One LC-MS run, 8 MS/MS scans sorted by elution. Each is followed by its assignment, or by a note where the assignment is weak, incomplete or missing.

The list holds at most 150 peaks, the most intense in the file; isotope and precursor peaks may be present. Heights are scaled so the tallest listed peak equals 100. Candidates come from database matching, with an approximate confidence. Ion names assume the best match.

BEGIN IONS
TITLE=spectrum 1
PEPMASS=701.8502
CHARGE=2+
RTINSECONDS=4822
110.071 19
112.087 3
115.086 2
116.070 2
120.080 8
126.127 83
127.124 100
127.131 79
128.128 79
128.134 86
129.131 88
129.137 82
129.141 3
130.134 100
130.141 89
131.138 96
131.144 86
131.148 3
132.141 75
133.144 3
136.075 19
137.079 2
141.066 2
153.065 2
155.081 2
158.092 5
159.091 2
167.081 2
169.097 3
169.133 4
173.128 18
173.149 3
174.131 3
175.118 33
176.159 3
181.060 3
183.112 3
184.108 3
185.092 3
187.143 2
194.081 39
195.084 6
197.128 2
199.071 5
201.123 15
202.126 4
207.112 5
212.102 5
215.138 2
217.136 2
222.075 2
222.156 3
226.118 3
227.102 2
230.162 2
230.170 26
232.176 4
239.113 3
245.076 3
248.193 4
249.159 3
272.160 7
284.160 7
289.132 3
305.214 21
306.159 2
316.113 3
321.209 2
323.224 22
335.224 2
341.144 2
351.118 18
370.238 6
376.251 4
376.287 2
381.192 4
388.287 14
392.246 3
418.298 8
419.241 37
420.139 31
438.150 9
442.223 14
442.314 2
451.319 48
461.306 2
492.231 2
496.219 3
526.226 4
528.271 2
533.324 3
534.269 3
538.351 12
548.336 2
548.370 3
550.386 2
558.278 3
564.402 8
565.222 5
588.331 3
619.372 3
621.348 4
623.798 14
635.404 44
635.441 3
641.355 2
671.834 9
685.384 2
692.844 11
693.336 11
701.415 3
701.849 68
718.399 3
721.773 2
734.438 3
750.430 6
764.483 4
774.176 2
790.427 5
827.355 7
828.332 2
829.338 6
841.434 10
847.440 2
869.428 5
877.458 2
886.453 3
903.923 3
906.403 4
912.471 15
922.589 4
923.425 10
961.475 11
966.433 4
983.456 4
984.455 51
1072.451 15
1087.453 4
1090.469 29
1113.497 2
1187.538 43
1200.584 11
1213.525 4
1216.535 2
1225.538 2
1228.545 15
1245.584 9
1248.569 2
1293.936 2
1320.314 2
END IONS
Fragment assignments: y1 = 175.118 | y2 = 306.159 | y3 = 419.241 | y4 = 534.269 | y7 = 847.440 | y8 = 961.475 | b1 = 442.223 | b5 = 869.428 | b6 = 984.455 | y1-17 = 158.092 | y2-17 = 289.132 | a2 = 528.271 | a3 = 641.355 | a5 = 841.434 | parent-18^2 = 692.844 | parent-17^2 = 693.336 | parent^2 = 701.849 | internal-AED = 316.113 | immonium R-17 = 112.087 | whole tag = 305.214 | reporter ion = 126.127 | reporter ion = 127.124 | reporter ion = 127.131 | reporter ion = 128.128 | reporter ion = 128.134 | reporter ion = 129.131 | reporter ion = 129.137 | reporter ion = 129.141 | reporter ion = 130.134 | reporter ion = 130.141 | reporter ion = 131.138 | reporter ion = 131.144 | reporter ion = 131.148 | reporter ion = 132.141 | reporter ion = 133.144
Best candidate: [TMTpro]-DNLAEDIMR plus a sodium ion in place of a proton (+21.982 Da), site not determined
Match probability: 90%
Protein match: Vimentin (Vim, P20152); Position in protein: 176-184

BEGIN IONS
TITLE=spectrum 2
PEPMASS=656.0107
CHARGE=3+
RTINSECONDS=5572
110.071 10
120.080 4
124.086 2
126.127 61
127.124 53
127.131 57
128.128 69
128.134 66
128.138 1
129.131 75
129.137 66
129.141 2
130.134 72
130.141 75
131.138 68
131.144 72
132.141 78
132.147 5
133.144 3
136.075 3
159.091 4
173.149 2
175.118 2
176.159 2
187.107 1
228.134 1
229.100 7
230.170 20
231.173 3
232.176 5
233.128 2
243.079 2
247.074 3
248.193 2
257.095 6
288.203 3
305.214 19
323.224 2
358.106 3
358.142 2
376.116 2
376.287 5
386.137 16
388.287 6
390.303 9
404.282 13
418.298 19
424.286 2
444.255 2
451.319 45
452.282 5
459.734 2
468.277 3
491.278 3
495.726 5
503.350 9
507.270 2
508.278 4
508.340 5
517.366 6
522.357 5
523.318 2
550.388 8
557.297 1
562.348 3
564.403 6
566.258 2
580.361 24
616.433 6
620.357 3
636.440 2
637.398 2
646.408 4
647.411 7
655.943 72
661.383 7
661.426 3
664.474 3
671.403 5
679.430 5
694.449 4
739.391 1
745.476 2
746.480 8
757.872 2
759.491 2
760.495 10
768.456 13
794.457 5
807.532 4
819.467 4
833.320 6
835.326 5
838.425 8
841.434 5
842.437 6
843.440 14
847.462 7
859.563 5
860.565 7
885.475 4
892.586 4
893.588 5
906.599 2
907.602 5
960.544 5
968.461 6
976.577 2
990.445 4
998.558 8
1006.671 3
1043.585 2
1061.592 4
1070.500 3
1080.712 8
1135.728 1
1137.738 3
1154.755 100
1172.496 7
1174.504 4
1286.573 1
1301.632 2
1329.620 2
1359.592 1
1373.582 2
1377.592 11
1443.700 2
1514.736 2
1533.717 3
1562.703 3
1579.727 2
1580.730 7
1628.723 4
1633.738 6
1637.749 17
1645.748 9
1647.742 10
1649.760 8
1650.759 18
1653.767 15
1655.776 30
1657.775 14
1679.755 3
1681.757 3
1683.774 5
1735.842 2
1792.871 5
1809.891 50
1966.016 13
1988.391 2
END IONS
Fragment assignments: y1 = 451.319 | y2 = 637.398 | y4 = 885.475 | y5 = 998.558 | y6^2 = 557.297 | y9 = 1443.700 | y10 = 1514.736 | y10^2 = 757.872 | b1 = 452.282 | b2 = 523.318 | b4 = 739.391 | b6 = 968.461 | b9 = 1329.620 | a1 = 424.286 | a9 = 1301.632 | parent = 1966.016 | immonium F = 120.080 | immonium W = 159.091 | whole tag = 305.214 | reporter ion = 126.127 | reporter ion = 127.124 | reporter ion = 127.131 | reporter ion = 128.128 | reporter ion = 128.134 | reporter ion = 128.138 | reporter ion = 129.131 | reporter ion = 129.137 | reporter ion = 129.141 | reporter ion = 130.134 | reporter ion = 130.141 | reporter ion = 131.138 | reporter ion = 131.144 | reporter ion = 132.141 | reporter ion = 132.147 | reporter ion = 133.144
Best candidate: [TMTpro]-FASENDLPEWK[TMTpro] and a sodium ion in place of a proton (+21.982 Da), position not fixed by the fragments
Match probability: 40%

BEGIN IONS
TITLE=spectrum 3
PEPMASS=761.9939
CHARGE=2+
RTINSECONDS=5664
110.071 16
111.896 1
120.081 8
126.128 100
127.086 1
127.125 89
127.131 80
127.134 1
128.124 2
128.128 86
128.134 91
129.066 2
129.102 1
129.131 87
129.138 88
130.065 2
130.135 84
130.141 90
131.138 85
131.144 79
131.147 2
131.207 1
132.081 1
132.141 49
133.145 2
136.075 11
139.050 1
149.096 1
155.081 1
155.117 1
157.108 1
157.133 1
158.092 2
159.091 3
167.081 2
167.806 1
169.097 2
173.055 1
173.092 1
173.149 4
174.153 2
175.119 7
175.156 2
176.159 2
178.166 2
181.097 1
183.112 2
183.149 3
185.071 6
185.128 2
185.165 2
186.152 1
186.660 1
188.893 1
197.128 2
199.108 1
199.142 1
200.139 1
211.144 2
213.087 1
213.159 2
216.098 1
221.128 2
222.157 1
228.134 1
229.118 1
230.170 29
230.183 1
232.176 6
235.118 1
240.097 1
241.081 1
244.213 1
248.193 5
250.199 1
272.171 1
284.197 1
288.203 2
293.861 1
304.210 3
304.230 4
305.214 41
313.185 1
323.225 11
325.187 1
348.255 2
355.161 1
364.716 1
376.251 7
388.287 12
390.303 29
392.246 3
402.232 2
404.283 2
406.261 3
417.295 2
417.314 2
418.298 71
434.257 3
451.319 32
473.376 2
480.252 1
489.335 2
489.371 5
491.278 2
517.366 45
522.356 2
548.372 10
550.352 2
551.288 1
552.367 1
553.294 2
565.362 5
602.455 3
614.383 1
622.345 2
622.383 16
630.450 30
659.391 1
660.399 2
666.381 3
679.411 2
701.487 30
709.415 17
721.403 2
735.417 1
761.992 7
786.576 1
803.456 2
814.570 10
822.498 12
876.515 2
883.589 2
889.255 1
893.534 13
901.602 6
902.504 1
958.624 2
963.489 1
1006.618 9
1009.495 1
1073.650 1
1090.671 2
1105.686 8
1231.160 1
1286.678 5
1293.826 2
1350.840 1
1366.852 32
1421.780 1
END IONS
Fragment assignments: y1 = 451.319 | y2 = 565.362 | y3 = 622.383 | y4 = 709.415 | y5 = 822.498 | y6 = 893.534 | y7 = 1006.618 | y8 = 1105.686 | b1 = 418.298 | b2 = 517.366 | b3 = 630.450 | b4 = 701.487 | b5 = 814.570 | b6 = 901.602 | b7 = 958.624 | y6-17 = 876.515 | b6-18 = 883.589 | a1 = 390.303 | a2 = 489.371 | a3 = 602.455 | a5 = 786.576 | parent^2 = 761.992 | internal-IA-28 = 157.133 | internal-IA = 185.128 | internal-VI-28 = 185.165 | internal-VI = 213.159 | internal-VIA = 284.197 | whole tag = 305.214 | reporter ion = 126.128 | reporter ion = 127.125 | reporter ion = 127.131 | reporter ion = 127.134 | reporter ion = 128.124 | reporter ion = 128.128 | reporter ion = 128.134 | reporter ion = 129.131 | reporter ion = 129.138 | reporter ion = 130.135 | reporter ion = 130.141 | reporter ion = 131.138 | reporter ion = 131.144 | reporter ion = 131.147 | reporter ion = 132.141 | reporter ion = 133.145
Best candidate: [TMTpro]-IVIALSGNK[TMTpro]
Match probability: 99%
Calculated mass: 1521.9740 Da; Cleavages seen: 8 of 8; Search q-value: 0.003; Protein match: Ras-related protein Rab-5A (Rab5a, Q9CQD1); Position in protein: 126-134; Specificity: one end was not made by the enzyme

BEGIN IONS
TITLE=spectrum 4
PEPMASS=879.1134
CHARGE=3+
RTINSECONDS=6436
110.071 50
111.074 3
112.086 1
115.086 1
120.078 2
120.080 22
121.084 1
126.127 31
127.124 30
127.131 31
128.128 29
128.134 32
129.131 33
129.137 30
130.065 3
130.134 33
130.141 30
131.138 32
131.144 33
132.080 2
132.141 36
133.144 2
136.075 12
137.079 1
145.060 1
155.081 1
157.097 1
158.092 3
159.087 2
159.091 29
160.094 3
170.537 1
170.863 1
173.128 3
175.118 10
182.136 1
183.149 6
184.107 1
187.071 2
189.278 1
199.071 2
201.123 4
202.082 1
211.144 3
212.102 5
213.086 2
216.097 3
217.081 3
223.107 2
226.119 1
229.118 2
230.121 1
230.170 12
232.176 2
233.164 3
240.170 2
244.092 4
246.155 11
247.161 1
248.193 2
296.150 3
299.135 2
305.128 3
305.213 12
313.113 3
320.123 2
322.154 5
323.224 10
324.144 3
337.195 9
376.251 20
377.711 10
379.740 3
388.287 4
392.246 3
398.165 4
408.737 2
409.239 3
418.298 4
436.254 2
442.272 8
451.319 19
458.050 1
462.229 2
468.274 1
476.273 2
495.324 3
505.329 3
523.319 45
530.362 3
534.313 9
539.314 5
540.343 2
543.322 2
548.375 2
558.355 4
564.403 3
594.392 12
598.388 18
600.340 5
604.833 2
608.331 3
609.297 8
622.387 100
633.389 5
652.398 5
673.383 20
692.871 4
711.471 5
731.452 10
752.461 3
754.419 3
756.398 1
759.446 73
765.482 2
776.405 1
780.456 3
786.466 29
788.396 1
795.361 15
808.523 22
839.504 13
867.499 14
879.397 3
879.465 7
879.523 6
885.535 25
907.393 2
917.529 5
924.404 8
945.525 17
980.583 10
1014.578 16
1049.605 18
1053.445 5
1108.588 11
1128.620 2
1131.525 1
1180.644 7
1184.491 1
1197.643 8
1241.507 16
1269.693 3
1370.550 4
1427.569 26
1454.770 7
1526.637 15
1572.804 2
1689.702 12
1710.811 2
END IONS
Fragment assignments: b1 = 442.272 | b2 = 543.322 | b3 = 600.340 | b5 = 754.419 | b5^2 = 377.711 | b6 = 867.499 | b7 = 980.583 | b8^2 = 534.313 | b10 = 1269.693 | b12 = 1454.770 | b13^2 = 756.398 | y7-17 = 795.361 | b8-18 = 1049.605 | b9-18 = 1180.644 | a6 = 839.504 | immonium H = 110.071 | immonium F = 120.080 | whole tag = 305.213 | reporter ion = 126.127 | reporter ion = 127.124 | reporter ion = 127.131 | reporter ion = 128.128 | reporter ion = 128.134 | reporter ion = 129.131 | reporter ion = 129.137 | reporter ion = 130.134 | reporter ion = 130.141 | reporter ion = 131.138 | reporter ion = 131.144 | reporter ion = 132.141 | reporter ion = 133.144 | immonium H M+1 = 111.074 | immonium F M+1 = 121.084
Best candidate: [TMTpro]-HTGPGILSMANAGPNTNGSQFFI
Match probability: 90%
Calculated mass: 2634.3185 Da; Cleavages seen: 10 of 22; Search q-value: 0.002; Protein match: Peptidyl-prolyl cis-trans isomerase A (Ppia, P17742); Position in protein: 92-114; Specificity: one end was not made by the enzyme

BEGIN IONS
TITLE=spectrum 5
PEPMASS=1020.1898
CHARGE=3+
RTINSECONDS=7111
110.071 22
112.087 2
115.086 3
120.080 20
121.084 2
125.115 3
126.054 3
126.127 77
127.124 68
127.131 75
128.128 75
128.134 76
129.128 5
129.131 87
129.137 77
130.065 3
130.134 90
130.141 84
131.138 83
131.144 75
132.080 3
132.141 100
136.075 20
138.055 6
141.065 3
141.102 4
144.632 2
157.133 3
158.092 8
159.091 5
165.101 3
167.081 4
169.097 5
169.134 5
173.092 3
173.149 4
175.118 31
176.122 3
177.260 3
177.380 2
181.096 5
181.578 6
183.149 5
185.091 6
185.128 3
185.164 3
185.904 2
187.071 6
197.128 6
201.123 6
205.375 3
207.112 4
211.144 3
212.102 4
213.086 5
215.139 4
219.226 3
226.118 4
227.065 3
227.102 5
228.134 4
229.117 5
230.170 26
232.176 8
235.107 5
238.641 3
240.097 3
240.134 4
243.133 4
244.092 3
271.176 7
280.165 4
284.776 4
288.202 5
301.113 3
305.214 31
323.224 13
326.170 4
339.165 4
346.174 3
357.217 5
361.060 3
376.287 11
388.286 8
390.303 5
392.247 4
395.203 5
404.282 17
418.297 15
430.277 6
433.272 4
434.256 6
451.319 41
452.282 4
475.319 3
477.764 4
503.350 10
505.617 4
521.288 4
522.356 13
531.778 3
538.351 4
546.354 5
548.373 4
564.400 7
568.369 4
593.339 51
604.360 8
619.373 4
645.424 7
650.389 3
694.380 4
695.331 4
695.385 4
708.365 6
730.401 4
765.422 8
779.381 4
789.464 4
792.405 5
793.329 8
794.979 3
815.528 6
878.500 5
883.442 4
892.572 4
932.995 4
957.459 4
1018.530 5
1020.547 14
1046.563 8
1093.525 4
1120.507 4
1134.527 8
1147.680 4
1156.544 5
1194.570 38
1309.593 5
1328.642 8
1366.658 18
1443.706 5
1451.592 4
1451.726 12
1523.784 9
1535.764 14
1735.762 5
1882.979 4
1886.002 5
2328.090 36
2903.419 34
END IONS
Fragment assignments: y1 = 175.118 | y2 = 288.202 | y4 = 430.277 | y5 = 593.339 | y6 = 708.365 | y10 = 1093.525 | y11 = 1194.570 | y12 = 1309.593 | y14 = 1535.764 | y17^2 = 957.459 | y21 = 2328.090 | b1 = 404.282 | b2 = 503.350 | b7 = 1046.563 | b11 = 1523.784 | y1-17 = 158.092 | y2-17 = 271.176 | y6-17^2 = 346.174 | a1 = 376.287 | immonium R-17 = 112.087 | immonium Y = 136.075 | whole tag = 305.214 | reporter ion = 126.127 | reporter ion = 127.124 | reporter ion = 127.131 | reporter ion = 128.128 | reporter ion = 128.134 | reporter ion = 129.128 | reporter ion = 129.131 | reporter ion = 129.137 | reporter ion = 130.134 | reporter ion = 130.141 | reporter ion = 131.138 | reporter ion = 131.144 | reporter ion = 132.141 | y1 M+1 = 176.122
Best candidate: [TMTpro]-VVLDGEEVQIDILDTAGQEDYAAIR and a sodium ion in place of a proton (+21.982 Da), position not fixed by the fragments
Match probability: 90%

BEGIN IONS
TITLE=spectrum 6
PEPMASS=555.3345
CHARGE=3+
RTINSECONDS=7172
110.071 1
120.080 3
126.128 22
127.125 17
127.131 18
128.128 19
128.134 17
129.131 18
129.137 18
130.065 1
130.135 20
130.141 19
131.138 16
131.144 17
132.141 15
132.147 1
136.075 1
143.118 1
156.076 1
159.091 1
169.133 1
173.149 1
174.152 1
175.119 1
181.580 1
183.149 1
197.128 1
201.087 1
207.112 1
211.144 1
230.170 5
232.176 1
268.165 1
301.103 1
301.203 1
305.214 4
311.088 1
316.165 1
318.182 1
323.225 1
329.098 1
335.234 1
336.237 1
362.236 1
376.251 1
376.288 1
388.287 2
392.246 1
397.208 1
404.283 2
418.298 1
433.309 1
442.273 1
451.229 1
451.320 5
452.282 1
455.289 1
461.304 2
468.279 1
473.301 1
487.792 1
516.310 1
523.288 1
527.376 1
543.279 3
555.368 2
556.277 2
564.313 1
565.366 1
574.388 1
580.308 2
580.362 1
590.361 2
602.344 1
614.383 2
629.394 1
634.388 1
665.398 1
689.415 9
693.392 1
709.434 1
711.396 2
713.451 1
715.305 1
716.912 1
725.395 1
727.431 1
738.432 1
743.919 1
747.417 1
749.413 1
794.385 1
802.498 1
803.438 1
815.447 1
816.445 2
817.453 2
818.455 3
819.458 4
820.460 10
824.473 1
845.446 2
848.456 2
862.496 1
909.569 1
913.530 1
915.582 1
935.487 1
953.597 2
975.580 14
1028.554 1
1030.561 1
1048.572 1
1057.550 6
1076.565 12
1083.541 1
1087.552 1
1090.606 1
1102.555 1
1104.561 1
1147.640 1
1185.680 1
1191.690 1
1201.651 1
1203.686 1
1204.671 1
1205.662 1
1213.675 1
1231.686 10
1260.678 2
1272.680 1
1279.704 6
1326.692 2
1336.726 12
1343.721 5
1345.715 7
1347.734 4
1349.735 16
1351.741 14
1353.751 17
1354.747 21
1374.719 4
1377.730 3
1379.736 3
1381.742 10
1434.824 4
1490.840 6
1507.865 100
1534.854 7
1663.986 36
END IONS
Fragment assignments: y1 = 451.320 | y2 = 602.344 | y3 = 749.413 | y4 = 862.496 | y5 = 975.580 | y6 = 1090.606 | y7 = 1203.686 | b1 = 362.236 | b2 = 461.304 | b3 = 574.388 | b4 = 689.415 | b5 = 802.498 | b6 = 915.582 | b8 = 1213.675 | y7-18 = 1185.680 | a2 = 433.309 | parent = 1663.986 | immonium F = 120.080 | whole tag = 305.214 | reporter ion = 126.128 | reporter ion = 127.125 | reporter ion = 127.131 | reporter ion = 128.128 | reporter ion = 128.134 | reporter ion = 129.131 | reporter ion = 129.137 | reporter ion = 130.135 | reporter ion = 130.141 | reporter ion = 131.138 | reporter ion = 131.144 | reporter ion = 132.141 | reporter ion = 132.147
Best candidate: [TMTpro]-GVIDLIFEK[TMTpro] with a sodium ion in place of a proton (+21.982 Da) (unlocalised)
Match probability: 40%

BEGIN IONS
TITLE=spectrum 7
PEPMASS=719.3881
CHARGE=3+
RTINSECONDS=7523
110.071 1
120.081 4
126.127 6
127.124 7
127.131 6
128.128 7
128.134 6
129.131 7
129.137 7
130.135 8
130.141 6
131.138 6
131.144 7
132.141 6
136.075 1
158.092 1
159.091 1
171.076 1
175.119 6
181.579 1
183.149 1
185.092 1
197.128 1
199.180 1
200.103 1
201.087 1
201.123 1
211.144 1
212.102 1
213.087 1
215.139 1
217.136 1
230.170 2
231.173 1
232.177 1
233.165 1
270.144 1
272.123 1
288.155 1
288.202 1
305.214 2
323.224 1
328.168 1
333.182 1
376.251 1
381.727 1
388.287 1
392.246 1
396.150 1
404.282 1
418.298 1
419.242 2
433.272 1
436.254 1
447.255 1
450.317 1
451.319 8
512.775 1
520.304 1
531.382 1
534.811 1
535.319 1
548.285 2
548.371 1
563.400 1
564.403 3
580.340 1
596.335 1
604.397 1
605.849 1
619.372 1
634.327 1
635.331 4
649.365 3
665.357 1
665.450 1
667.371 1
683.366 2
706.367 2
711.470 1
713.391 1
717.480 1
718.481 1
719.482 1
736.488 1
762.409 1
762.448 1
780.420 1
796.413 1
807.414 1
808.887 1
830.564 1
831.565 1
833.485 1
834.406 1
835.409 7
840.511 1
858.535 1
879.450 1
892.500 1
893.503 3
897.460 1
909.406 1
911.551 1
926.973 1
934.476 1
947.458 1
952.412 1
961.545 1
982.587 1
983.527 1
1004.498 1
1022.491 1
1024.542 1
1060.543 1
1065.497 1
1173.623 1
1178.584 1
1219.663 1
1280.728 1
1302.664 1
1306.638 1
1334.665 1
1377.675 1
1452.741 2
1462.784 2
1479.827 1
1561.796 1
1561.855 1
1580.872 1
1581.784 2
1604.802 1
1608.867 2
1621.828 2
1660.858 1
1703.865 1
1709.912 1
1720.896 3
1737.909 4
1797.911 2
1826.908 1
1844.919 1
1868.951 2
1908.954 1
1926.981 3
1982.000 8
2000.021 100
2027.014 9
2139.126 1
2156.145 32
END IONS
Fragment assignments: y1 = 175.119 | y2 = 288.202 | y3 = 419.242 | y4 = 548.285 | y15 = 1621.828 | y16 = 1720.896 | b1 = 436.254 | b4 = 649.365 | b5 = 762.448 | b6 = 833.485 | b7 = 961.545 | b13 = 1608.867 | b14 = 1737.909 | b15 = 1868.951 | y1-17 = 158.092 | y8-17 = 952.412 | y9-17 = 1065.497 | y10-17 = 1178.584 | y11-17 = 1306.638 | y12-17 = 1377.675 | y15-17 = 1604.802 | y16-17 = 1703.865 | a13 = 1580.872 | a14 = 1709.912 | parent = 2156.145 | whole tag = 305.214 | reporter ion = 126.127 | reporter ion = 127.124 | reporter ion = 127.131 | reporter ion = 128.128 | reporter ion = 128.134 | reporter ion = 129.131 | reporter ion = 129.137 | reporter ion = 130.135 | reporter ion = 130.141 | reporter ion = 131.138 | reporter ion = 131.144 | reporter ion = 132.141
Best candidate: [TMTpro]-MVGGIAQIIAAQEEMLR with a sodium ion in place of a proton (+21.982 Da) (unlocalised)
Match probability: 90%
Protein match: Talin-1 (Tln1, P26039); Position in protein: 2494-2510

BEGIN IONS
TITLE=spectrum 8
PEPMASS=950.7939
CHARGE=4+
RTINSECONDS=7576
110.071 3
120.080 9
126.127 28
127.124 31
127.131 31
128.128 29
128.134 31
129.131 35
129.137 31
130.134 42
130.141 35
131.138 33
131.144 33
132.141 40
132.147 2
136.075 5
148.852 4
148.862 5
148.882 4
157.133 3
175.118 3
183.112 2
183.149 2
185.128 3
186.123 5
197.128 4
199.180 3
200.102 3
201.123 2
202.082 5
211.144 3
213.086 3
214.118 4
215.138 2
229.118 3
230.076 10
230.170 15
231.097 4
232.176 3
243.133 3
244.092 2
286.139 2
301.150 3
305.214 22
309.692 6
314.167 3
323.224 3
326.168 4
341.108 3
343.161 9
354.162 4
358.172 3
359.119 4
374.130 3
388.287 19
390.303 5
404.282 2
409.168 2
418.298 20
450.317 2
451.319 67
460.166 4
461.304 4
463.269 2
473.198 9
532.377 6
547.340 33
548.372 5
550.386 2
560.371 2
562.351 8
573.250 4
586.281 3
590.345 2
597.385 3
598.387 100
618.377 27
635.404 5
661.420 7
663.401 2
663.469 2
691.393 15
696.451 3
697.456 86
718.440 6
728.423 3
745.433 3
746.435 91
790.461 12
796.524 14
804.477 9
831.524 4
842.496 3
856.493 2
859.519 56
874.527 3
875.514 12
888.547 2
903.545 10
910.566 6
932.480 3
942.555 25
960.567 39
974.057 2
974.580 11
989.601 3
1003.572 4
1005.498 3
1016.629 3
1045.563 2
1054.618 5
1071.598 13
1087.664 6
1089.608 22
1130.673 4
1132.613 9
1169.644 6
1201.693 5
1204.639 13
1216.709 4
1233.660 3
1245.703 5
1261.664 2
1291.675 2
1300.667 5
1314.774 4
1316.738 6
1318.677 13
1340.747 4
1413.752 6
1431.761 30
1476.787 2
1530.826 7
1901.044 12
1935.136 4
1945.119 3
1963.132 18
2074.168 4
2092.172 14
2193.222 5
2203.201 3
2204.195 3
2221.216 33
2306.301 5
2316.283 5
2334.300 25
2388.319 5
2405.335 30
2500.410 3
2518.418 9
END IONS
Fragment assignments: y1 = 451.319 | y2 = 598.387 | y3 = 697.456 | y4 = 796.524 | y5 = 910.566 | y7 = 1054.618 | y8 = 1169.644 | b1 = 418.298 | b2 = 547.340 | b3 = 618.377 | b4 = 746.435 | b5 = 859.519 | b6 = 960.567 | b7 = 1089.608 | b8 = 1204.639 | b9 = 1318.677 | b10 = 1431.761 | b11 = 1530.826 | b12 = 1963.132 | b13 = 2092.172 | b14 = 2221.216 | b15 = 2334.300 | b16 = 2405.335 | b17 = 2518.418 | b4-18 = 728.423 | b5-17 = 842.496 | b6-18 = 942.555 | b7-18 = 1071.598 | b9-18 = 1300.667 | b10-18 = 1413.752 | b12-18 = 1945.119 | b13-18 = 2074.168 | b14-18 = 2203.201 | b15-18 = 2316.283 | b16-17 = 2388.319 | b17-18 = 2500.410 | a1 = 390.303 | a4 = 718.440 | a5 = 831.524 | a12 = 1935.136 | a14 = 2193.222 | a15 = 2306.301 | internal-LA-28 = 157.133 | internal-LA = 185.128 | internal-NV-28 = 186.123 | internal-LT-18 = 197.128 | internal-AQ = 200.102 | internal-LD-28 = 201.123 | internal-SN = 202.082 | internal-TE-18 = 213.086 | internal-NV = 214.118 | internal-LT = 215.138 | internal-LD = 229.118 | internal-N[Deamidated]N = 230.076 | internal-TE = 231.097 | internal-EL = 243.133 | internal-LDG = 286.139 | internal-SNV = 301.150 | internal-EN[Deamidated]N-18 = 341.108 | internal-N[Deamidated]NI = 343.161 | internal-GSNV = 358.172 | internal-EN[Deamidated]N = 359.119 | internal-DGSN = 374.130 | internal-TEN[Deamidated]N = 460.166 | internal-VK[TMTpro] = 532.377 | internal-K[TMTpro]E = 562.351 | internal-VK[TMTpro]E = 661.420 | internal-K[TMTpro]EE = 691.393 | internal-VK[TMTpro]EE = 790.461 | internal-K[TMTpro]EEL = 804.477 | immonium F = 120.080 | whole tag = 305.214 | reporter ion = 126.127 | reporter ion = 127.124 | reporter ion = 127.131 | reporter ion = 128.128 | reporter ion = 128.134 | reporter ion = 129.131 | reporter ion = 129.137 | reporter ion = 130.134 | reporter ion = 130.141 | reporter ion = 131.138 | reporter ion = 131.144 | reporter ion = 132.141 | reporter ion = 132.147 | b14-18 M+1 = 2204.195
Best candidate: [TMTpro]-LEAQLTEN[Deamidated]NIVK[TMTpro]EELALLDGSNVVFK[TMTpro]
Match probability: 95%
Close rivals: [TMTpro]-LEAQLTENN[Deamidated]IVK[TMTpro]EELALLDGSNVVFK[TMTpro] (5%)
Localization is not certain.
Calculated mass: 3799.1441 Da; Cleavages seen: 24 of 25; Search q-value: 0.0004; Protein match: Prefoldin subunit 6 (Pfdn6, Q03958); Position in protein: 33-58

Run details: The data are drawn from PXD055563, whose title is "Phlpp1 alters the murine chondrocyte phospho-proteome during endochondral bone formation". organism=Mus musculus. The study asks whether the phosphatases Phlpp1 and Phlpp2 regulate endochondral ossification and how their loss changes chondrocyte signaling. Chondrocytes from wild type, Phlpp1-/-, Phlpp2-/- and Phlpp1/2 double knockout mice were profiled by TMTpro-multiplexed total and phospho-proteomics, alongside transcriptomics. Proteins were cut into peptides with trypsin. Mass spectrometer used: Orbitrap Fusion Lumos.